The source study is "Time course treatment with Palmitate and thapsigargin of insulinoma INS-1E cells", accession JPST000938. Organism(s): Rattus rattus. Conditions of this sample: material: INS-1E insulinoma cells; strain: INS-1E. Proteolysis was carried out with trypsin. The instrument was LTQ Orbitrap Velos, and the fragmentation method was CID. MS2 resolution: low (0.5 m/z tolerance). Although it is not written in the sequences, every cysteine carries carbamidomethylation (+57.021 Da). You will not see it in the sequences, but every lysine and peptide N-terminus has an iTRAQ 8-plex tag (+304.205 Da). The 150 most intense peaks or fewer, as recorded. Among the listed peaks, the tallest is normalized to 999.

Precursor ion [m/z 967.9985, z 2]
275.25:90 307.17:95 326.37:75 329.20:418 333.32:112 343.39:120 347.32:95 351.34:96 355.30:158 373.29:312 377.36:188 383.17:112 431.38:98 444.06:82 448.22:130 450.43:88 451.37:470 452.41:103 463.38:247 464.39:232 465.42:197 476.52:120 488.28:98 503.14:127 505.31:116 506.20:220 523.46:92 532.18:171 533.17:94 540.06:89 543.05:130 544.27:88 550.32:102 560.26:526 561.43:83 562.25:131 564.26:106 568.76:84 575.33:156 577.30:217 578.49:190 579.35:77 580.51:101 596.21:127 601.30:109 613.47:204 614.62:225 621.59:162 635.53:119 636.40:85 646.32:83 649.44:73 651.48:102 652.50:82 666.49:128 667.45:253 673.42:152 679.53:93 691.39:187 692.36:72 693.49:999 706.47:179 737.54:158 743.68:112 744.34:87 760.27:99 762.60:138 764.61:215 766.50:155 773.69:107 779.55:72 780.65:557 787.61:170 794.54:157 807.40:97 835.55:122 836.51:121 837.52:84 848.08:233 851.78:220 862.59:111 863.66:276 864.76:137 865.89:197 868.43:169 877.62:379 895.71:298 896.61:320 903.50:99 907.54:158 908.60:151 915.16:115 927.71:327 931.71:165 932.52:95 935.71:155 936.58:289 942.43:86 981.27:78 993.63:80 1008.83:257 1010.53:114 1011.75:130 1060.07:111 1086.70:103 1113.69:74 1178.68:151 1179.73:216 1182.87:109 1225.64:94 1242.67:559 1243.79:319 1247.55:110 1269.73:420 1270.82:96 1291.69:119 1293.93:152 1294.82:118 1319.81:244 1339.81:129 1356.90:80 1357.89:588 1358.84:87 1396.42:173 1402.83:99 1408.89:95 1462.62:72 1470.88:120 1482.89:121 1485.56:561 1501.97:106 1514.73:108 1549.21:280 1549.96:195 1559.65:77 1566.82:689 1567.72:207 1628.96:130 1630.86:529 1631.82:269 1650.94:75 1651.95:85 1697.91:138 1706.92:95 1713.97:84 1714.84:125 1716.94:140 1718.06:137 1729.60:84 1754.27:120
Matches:
#1 GTDDSM[+15.9949]TLQSQK (99%)
Modified residues: oxidation on M6 | Elemental formula: C65[13C]14H135N21[15N]2O30S | Mass error: -2.7 ppm | Cleavages seen: 10 of 11 | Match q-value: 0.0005 | Order taken from the database: G1-T2
Fragment assignments: y(1) = 451.37; y(3) = 666.49; y(4) = 794.54; y(5) = 907.54; y(6) = 1008.83; y(8) = 1242.67; y(9) = 1357.89; b(2) = 463.38; b(4) = 693.49; b(5) = 780.65; b(6) = 927.71; b(9) = 1269.73; b(10) = 1356.90; y(3)-NH3 = 649.44; b(3)-H2O = 560.26; b(5)-H2O = 762.60; b(7)-H2O = 1010.53; a(3) = 550.32; a(8) = 1113.69; b(10)-NH3 or y(9)-H2O = 1339.81; y(1) M+1 = 452.41; b(3)-H2O M+1 = 561.43; y(8) M+1 = 1243.79; b(9) M+1 = 1270.82; y(9) M+1 = 1358.84